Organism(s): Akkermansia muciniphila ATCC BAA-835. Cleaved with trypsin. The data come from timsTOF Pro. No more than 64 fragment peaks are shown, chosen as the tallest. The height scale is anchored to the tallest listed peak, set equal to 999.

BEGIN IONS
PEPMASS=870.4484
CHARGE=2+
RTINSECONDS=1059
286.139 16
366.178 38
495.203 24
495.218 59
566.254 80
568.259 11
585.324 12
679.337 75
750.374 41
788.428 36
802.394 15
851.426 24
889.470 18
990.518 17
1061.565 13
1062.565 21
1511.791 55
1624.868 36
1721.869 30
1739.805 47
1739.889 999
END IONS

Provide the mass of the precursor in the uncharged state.
1738.882 Da = 2 × (m/z − 1.00728).

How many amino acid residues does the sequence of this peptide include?
Residue count: 16.

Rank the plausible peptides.
DLHEAIATTPTSWAVK (99%)

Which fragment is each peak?
788.428 y7+, 889.470 y8+, 990.518 y9+, 1061.565 y10+, 1511.791 y14+, 1624.868 y15+, 366.178 b3+, 495.218 b4+, 566.254 b5+, 679.337 b6+, 750.374 b7+, 851.426 b8+, 1739.889 parent+, 286.139 internal PTS

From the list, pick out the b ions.
b3, b4, b5, b6, b7 and b8.